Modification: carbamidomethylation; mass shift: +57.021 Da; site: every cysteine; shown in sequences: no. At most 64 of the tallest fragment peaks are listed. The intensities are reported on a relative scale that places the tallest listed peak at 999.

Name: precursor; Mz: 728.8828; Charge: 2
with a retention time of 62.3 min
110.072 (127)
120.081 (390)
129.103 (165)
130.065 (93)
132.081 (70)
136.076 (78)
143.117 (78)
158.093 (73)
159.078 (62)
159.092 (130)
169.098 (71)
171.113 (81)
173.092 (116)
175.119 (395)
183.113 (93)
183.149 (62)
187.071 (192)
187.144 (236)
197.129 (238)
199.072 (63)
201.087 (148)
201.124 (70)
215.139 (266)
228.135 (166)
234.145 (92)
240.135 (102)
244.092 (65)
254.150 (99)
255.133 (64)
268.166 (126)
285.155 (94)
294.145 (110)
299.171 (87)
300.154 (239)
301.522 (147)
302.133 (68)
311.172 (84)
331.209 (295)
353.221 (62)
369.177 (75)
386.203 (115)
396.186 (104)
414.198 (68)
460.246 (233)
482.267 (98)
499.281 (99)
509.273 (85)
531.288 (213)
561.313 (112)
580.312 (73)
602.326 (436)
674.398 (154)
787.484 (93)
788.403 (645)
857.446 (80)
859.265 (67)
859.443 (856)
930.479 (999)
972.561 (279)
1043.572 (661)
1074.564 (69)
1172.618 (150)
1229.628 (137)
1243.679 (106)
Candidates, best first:
1. GGLGELAAWAAEGVR (prob. 0.99)
Calculated monoisotopic mass: 1455.7470 Da
Mass error: +2.8 ppm
Share of listed intensity explained: 58%
Bonds covered: 10 of 14
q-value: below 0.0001
Order taken from the database: G1-L3, A11-E12, G13-V14
Explained peaks: {"930.479": "y9", "859.443": "y8", "1043.572": "y10", "788.403": "y7", "602.326": "y6", "175.119": "y1", "331.209": "y3", "300.154": "internal-LGE", "531.288": "y5", "187.071": "internal-GE", "228.135": "b3", "201.087": "internal-AE", "1229.628": "y12", "159.092": "imm(W)", "173.092": "internal-AE-CO", "386.203": "a5", "396.186": "b5-H2O", "285.155": "b4", "509.273": "b6-H2O", "171.113": "internal-GL", "143.117": "internal-GL-CO", "580.312": "b7-H2O", "158.093": "y1-NH3", "414.198": "b5", "159.078": "internal-GE-CO"}
Probably mixed in: LTAEAGQLLSIWR, charge 2, m/z 729.41; its peaks: b2 215.139, y4 561.313, y5 674.398, y6 787.484, y8 972.561, y11 1243.679

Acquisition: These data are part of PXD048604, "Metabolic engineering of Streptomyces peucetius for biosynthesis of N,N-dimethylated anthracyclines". The sample was sourced from Streptomyces peucetius subsp. caesius. Digestion of the proteins employed trypsin. Which instrument and fragmentation? Q Exactive HF and HCD.